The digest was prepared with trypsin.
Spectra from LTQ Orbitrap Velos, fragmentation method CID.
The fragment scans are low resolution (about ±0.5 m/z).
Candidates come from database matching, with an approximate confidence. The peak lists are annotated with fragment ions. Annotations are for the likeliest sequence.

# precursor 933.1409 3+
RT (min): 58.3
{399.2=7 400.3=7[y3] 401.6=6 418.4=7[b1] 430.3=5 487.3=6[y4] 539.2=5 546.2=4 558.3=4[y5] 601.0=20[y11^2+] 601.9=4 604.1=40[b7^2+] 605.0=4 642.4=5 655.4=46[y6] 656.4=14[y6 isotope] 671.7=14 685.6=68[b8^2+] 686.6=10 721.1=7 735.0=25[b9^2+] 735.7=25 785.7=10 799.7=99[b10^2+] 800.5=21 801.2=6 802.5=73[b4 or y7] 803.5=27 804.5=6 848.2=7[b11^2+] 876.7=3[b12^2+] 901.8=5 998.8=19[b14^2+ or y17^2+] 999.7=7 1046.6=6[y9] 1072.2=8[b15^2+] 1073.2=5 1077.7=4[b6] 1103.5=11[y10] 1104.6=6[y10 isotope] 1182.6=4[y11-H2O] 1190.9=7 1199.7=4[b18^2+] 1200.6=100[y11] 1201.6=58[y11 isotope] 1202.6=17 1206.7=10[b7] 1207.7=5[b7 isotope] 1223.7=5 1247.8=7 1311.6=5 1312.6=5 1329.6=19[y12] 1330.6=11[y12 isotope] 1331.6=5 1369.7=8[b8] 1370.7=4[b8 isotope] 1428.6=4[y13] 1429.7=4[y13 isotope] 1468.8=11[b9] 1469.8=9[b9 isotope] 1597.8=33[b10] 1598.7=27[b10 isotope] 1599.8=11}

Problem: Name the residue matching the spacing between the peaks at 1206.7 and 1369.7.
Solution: Gap: 163.0 | Match: tyrosine (Y) | Residue mass: 163.1

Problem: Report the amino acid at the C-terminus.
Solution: Arginine, written R.

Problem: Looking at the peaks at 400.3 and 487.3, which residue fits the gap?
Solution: Measured gap 87.0 versus residue mass 87.0: a match to serine (S).

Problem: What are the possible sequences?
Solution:
1. [+304.2054]-LIRDFQEYVEPGEDFPASPQR, probability 99%

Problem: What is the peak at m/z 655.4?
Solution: The ion y6 accounts for m/z 655.4: the last 6 residues (PASPQR), charge 1+.

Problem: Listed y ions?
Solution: y3, y4, y5, y6, y9, y10, y11, y12 and y13.

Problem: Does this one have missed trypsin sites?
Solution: 1 missed, following R3.

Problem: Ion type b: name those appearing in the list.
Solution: b1, b6, b7, b8, b9, b10, b11, b12, b15 and b18.